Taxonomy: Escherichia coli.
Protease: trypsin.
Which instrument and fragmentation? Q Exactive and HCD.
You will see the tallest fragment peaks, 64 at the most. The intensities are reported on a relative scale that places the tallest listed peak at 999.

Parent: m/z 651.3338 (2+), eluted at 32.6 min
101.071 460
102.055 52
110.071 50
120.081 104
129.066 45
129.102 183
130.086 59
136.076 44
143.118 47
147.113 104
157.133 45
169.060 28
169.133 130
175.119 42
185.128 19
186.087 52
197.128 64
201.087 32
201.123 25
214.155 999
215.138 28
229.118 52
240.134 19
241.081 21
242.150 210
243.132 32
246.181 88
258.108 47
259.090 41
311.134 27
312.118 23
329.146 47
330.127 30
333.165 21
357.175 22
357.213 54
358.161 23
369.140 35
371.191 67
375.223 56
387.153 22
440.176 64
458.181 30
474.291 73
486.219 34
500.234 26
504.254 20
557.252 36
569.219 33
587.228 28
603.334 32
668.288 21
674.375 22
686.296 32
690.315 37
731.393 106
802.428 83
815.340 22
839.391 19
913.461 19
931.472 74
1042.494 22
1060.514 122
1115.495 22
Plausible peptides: {"[Carbamidomethyl]-ALEEAGAEVEVK": "probable, 85%"}
Mods: carbamidomethylation on the N-terminus; Calculated monoisotopic mass: 1300.6511 Da; Precursor mass error: +1.5 ppm; Explained intensity: 75%; Bond coverage: 11 of 11; Species: Escherichia coli; Neutral mass: 1300.653 Da; Order taken from the database: none
Matched peaks: 101.071 [a1], 102.055 [E immonium], 129.066 [b1], 129.102 [y1-H2O], 130.086 [y1-NH3], 147.113 [y1], 201.087 [internal EA], 201.123 [internal EV-CO], 214.155 [a2], 215.138 [internal LE-CO], 229.118 [internal EV], 241.081 [internal EE-H2O], 242.150 [b2], 243.132 [internal LE], 246.181 [y2], 258.108 [internal EAG], 259.090 [internal EE], 312.118 [internal EEA-H2O], 329.146 [internal EAGA], 330.127 [internal EEA], 357.175 [internal GAEV], 357.213 [y3-H2O], 358.161 [internal EVE], 371.191 [b3], 375.223 [y3], 387.153 [internal EEAG], 474.291 [y4], 500.234 [b4], 603.334 [y5], 674.375 [y6], 731.393 [y7], 802.428 [y8], 913.461 [y9-H2O], 931.472 [y9], 1042.494 [y10-H2O], 1060.514 [y10]